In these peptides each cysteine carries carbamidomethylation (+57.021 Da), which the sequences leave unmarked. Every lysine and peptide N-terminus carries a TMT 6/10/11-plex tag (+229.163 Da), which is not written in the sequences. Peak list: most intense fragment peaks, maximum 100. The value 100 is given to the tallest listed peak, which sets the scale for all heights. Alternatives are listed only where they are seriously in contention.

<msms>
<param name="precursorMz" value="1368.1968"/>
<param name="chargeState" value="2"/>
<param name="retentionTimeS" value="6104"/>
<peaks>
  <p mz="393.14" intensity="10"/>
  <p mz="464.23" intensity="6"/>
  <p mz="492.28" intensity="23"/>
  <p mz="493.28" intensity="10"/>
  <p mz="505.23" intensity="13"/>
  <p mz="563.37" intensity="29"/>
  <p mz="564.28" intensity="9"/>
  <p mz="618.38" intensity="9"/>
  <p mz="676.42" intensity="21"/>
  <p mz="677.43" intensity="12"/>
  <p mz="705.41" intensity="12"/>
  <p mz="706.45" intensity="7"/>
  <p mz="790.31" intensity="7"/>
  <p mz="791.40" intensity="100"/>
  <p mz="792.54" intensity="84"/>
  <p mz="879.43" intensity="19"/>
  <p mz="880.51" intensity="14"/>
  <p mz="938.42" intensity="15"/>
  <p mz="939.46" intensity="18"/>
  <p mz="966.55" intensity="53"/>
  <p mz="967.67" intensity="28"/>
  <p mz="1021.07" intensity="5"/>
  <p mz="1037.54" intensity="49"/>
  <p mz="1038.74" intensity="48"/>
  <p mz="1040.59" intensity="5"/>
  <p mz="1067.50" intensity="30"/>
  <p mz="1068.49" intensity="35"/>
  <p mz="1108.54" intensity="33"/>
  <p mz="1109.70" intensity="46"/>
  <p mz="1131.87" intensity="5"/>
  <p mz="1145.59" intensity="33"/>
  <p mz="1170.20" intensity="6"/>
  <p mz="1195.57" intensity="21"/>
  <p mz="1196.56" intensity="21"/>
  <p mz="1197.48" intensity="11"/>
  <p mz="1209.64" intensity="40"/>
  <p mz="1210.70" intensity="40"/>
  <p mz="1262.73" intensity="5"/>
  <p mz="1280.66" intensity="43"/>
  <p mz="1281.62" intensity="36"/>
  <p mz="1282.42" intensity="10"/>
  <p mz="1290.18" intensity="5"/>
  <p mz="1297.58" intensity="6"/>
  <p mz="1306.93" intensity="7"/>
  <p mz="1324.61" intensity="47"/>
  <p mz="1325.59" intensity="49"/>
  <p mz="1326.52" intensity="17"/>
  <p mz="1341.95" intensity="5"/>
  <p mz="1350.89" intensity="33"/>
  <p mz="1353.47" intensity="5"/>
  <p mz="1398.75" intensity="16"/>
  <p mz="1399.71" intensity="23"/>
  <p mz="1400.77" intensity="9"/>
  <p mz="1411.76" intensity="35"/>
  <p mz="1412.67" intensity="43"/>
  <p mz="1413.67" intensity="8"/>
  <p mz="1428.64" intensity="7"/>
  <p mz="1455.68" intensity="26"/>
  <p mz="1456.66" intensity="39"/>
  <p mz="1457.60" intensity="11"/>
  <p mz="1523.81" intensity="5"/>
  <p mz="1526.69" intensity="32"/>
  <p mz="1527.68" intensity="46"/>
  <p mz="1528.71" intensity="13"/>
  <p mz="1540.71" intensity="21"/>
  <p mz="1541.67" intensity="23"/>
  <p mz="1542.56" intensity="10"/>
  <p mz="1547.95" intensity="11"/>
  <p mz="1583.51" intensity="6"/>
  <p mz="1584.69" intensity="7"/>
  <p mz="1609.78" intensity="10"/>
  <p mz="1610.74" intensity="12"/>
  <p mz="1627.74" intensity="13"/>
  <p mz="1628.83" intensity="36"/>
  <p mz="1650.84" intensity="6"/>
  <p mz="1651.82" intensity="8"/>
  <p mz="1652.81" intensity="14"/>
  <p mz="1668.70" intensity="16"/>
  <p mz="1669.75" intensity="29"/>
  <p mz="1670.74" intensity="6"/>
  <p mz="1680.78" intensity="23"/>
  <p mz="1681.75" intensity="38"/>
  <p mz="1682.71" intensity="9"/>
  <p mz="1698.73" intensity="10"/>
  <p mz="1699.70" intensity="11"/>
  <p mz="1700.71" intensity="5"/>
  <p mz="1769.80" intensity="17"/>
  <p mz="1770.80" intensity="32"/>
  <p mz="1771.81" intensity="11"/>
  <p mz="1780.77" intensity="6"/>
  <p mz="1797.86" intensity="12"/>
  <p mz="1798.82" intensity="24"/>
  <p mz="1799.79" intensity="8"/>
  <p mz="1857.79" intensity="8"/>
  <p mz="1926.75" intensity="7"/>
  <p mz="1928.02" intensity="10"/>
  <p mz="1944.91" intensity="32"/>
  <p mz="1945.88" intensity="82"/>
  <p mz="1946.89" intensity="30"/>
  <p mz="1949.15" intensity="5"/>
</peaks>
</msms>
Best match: YVALDFEQEMATAASSSSLEK, 99%
PTMs: only the fixed ones | Elemental formula: C114[13C]8H193N25[15N]2O41S | Measured neutral mass: 2734.379 Da | Peptide ends: one end was not made by the enzyme | Residues the ladder does not order: E20-K21
Peak labels: 791.40 (b5) | 966.55 (y7) | 1325.59 (b9 iso1) | 1037.54 (y8) | 1324.61 (b9) | 1280.66 (y11) | 1209.64 (y10) | 1681.75 (b13-NH3) | 1281.62 (y11 iso1) | 1411.76 (y12) | 1108.54 (y9) | 1526.69 (b11) | 1944.91 (y16) | 1067.50 (b7) | 563.37 (b3) | 967.67 (y7 iso1) | 1455.68 (b10) | 1541.67 (y13 iso1) | 492.28 (b2) | 1680.78 (b13-H2O) | 1195.57 (b8) | 1540.71 (y13) | 676.42 (b4) | 879.43 (y6) | 1769.80 (b14) | 1668.70 (y14) | 938.42 (b6) | 1627.74 (b12) | 505.23 (y2) | 1610.74 (b12-NH3) | 705.41 (y4) | 677.43 (b4 iso1) | 1797.86 (y15) | 1699.70 (b13 iso1) | 393.14 (b1) | 1609.78 (b12-H2O) | 1698.73 (b13) | 493.28 (b2 iso1) | 1682.71 (b13-NH3 iso1) | 564.28 (b3 iso1) | 618.38 (y3) | 1651.82 (y14-NH3) | 464.23 (a2) | 1780.77 (y15-NH3) | 1650.84 (y14-H2O) | 1523.81 (y13-NH3) | 1262.73 (y11-H2O)

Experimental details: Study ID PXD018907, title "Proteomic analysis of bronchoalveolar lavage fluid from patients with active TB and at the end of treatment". Origin (species): Homo sapiens. Experimental condition: material: bronchoalveolar lavage fluid supernatant; mixed groups: active TB pretreatment and end of treatment in one TMT set; extract: albumin and IgG depleted, C18 StageTip fractionated peptides; fraction: fraction 5. Peptides were generated by digestion with trypsin. Measured on Orbitrap Fusion Lumos (CID). Expect fragment mass errors of up to 0.5 m/z.